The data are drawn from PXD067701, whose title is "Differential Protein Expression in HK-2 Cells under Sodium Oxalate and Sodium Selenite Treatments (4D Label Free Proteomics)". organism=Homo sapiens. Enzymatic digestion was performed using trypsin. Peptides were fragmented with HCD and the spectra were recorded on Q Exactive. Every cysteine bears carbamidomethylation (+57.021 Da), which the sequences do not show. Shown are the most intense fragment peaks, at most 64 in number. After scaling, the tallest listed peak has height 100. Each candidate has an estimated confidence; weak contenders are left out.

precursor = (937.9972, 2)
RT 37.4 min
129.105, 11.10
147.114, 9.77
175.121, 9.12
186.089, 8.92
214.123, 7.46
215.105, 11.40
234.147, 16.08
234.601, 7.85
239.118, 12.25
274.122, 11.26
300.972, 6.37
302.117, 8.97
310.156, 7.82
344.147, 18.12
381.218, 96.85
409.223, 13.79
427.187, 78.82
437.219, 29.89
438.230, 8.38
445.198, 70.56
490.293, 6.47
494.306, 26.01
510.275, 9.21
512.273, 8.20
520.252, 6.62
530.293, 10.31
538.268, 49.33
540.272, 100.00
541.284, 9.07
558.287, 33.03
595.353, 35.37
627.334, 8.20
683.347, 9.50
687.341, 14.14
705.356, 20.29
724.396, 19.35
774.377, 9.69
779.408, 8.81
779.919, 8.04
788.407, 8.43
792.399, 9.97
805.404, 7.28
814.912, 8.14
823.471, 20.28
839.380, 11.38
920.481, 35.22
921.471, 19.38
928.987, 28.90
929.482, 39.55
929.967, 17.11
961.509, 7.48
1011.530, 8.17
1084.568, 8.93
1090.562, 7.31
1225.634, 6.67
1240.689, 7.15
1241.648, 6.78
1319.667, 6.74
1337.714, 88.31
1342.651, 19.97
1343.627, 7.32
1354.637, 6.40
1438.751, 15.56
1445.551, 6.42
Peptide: DIAHTPGVAADLSHIETK [likely]
Peak assignments:
m/z 1337.714: y13
m/z 538.268: b5
m/z 929.482: prec-17^2+
m/z 437.219: b4
m/z 928.987: prec-18^2+
m/z 1438.751: y14
m/z 409.223: a4
m/z 147.114: y1
m/z 1084.568: y10
m/z 779.408: y15-18^2+
m/z 788.407: y15^2+
m/z 627.334: y5
m/z 814.912: y16-18^2+
m/z 310.156: int(AHT)
m/z 805.404: b16-18^2+
m/z 520.252: b5-18
m/z 490.293: y4